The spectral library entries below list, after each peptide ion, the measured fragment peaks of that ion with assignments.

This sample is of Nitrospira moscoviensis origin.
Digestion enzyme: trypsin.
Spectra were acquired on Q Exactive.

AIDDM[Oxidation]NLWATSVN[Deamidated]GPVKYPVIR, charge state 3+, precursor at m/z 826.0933
175.120; 0.114 y1,
185.129; 0.077 b2,
186.087; 0.034,
217.134; 0.212,
245.129; 0.134,
255.145; 0.039,
262.120; 0.043,
272.172; 0.074,
288.135; 0.047,
359.172; 0.254 internal WAT,
378.095; 0.039 internal DDM[Oxidation],
402.219; 0.034,
430.210; 0.128,
461.203; 0.037,
480.256; 0.042,
484.325; 0.152 y4,
492.140; 0.046 internal DDM[Oxidation]N,
497.284; 1.000,
514.818; 0.093 y9²⁺,
572.331; 0.057 y10²⁺,
577.238; 0.031,
605.226; 0.077,
647.387; 0.117 y5,
692.303; 0.033,
693.305; 0.037,
715.901; 0.036 y13²⁺,
751.424; 0.051 y14²⁺,
751.923; 0.053 y14²⁺ M+1,
775.485; 0.068 y6,
844.465; 0.057 y15²⁺,
957.480; 0.223,
958.483; 0.381,
971.607; 0.061 y8,
1028.639; 0.238 y9,
1029.511; 0.045,
1029.630; 0.092,
1142.540; 0.051,
1143.649; 0.162 y10,
1430.798; 0.036 y13,
1501.827; 0.039 y14
Conf.: near certain, 99%